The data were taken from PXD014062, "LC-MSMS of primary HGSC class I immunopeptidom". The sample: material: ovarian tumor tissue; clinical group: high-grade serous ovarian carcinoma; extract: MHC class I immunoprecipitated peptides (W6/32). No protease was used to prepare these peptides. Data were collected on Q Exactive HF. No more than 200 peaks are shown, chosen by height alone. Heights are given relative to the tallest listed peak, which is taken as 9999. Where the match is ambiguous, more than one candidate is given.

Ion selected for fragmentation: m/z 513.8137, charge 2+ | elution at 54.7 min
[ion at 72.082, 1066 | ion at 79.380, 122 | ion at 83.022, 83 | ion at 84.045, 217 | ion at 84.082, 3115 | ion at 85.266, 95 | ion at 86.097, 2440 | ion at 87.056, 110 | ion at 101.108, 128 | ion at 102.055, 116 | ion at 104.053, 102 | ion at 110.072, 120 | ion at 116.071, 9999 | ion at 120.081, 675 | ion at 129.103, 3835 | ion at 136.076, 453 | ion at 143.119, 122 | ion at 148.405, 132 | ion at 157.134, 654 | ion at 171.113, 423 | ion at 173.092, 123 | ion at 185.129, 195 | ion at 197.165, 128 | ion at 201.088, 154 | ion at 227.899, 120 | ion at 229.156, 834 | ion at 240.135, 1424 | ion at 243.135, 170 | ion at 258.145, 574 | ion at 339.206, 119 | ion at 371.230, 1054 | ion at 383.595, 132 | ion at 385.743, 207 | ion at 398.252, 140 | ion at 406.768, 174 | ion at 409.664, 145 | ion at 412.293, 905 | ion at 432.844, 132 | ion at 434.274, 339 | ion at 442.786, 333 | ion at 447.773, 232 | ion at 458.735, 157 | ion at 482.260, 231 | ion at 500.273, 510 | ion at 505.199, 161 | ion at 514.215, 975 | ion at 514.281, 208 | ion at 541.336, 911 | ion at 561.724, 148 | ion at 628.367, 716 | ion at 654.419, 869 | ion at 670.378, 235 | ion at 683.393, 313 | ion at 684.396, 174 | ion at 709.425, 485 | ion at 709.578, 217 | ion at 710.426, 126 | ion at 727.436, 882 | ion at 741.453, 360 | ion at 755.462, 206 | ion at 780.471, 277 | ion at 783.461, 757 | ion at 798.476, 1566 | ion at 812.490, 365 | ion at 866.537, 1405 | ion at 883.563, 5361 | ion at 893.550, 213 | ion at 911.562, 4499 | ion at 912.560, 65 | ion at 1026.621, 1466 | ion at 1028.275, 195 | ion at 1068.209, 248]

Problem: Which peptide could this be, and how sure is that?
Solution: KEIEKVALP
Assignment confidence: secure, 99%

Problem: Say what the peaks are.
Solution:
116.071 → y1
883.563 → a8
911.562 → b8
84.082 → K-NH3 immonium
86.097 → L/I immonium
798.476 → b7
1026.621 → precursor
240.135 → b2-H2O
72.082 → V immonium
371.230 → b3
412.293 → KVAL internal
727.436 → b6
229.156 → y2
628.367 → b5
157.134 → AL-CO internal
258.145 → b2
500.273 → b4
709.425 → b6-H2O
171.113 → VA internal
780.471 → b7-H2O
447.773 → b8-NH3++
482.260 → b4-H2O
84.045 → E-H2O immonium
893.550 → b8-H2O
185.129 → AL internal
243.135 → EI internal
101.108 → a1
710.426 → b6-H2O 13C
143.119 → VA-CO internal
102.055 → E immonium
912.560 → b8 13C

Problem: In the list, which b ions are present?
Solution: b2, b3, b4, b5, b6, b7 and b8.

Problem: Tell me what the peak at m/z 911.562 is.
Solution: You are looking at b8 at m/z 911.562, which corresponds to the first 8 residues (KEIEKVAL), charge 1+.

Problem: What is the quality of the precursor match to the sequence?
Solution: Calculation gives m/z 513.8133, hence an error of +0.7 ppm.